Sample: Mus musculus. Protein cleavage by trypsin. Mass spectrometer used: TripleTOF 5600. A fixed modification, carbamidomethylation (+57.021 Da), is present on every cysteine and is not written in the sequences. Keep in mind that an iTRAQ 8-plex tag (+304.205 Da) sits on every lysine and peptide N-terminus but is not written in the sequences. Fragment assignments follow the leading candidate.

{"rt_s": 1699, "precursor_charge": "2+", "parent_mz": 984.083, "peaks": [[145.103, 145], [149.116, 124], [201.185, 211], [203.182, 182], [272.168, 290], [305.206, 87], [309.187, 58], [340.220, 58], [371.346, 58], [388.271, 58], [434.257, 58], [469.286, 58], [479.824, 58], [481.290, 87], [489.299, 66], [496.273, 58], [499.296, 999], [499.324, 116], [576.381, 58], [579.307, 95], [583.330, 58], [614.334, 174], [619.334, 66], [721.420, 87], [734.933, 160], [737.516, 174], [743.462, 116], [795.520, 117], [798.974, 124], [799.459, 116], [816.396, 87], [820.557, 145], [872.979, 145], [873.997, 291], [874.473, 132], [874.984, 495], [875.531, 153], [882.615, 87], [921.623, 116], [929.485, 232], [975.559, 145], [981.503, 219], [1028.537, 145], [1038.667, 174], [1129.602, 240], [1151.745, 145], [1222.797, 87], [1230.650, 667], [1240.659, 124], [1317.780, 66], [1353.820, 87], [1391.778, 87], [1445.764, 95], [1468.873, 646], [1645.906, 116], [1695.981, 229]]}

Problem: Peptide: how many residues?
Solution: Residue count: 12.

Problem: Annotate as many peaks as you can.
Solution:
499.296	y4
1230.650	y11
1468.873	b8
272.168	y2
1129.602	y10
929.485	y8
1695.981	b10
737.516	b1
1038.667	b4
614.334	y5
734.933	b8^2+
1151.745	b5
820.557	b2-18
975.559	prec-17^2+
1028.537	y9
798.974	b9^2+
1353.820	b7
816.396	y7
1222.797	b6

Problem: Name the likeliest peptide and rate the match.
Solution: KTTVLAMDQVPR (0.99)

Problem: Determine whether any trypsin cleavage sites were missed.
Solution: Cleavage did not occur after K1; the total is 1.